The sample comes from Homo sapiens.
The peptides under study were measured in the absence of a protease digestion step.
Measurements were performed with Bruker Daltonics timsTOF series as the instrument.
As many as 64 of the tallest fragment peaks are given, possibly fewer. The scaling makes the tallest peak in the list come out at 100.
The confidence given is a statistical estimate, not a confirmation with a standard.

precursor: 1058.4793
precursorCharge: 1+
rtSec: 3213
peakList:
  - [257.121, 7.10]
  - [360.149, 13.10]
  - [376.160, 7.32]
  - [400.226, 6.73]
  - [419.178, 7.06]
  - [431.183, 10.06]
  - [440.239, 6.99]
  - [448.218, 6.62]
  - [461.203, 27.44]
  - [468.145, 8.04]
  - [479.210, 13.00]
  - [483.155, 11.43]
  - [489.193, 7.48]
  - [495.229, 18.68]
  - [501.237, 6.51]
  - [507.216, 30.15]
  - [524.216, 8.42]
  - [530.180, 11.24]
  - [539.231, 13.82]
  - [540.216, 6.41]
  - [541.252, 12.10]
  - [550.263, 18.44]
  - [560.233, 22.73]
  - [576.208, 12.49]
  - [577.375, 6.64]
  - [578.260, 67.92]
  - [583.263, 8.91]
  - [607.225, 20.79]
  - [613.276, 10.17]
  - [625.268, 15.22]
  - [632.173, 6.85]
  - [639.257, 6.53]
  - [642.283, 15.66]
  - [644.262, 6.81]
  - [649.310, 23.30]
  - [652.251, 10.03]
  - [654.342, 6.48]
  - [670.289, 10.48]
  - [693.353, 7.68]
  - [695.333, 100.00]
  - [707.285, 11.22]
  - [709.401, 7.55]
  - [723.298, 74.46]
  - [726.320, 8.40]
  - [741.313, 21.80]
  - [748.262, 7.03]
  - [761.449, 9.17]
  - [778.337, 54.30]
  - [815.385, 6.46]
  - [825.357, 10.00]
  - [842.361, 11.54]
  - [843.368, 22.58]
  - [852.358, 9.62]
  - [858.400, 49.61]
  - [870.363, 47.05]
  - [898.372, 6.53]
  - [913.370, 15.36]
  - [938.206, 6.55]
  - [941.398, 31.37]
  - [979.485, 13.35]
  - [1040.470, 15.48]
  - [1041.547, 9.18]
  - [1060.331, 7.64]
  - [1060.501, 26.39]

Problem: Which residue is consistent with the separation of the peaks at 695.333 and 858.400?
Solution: A gap of 163.067 fits tyrosine (Y), residue mass 163.063.

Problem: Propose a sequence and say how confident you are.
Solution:
* AEYPDFFAV 99%

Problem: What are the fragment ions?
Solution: y6 = 695.333; y7 = 858.400; b4 = 461.203; b6 = 723.298; b7 = 870.363; b8 = 941.398; b7-H2O = 852.358; a7 = 842.361; precursor-H2O = 1040.470; int(PDF) = 360.149; int(PDFF) = 507.216; int(PDFFA) = 578.260

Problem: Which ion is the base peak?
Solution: The annotation at m/z 695.333 is y6, which stands for the last 6 residues (PDFFAV), charge 1+.

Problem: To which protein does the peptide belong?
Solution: Cationic amino acid transporter 2 (SLC7A2, P52569), residues 162 to 170.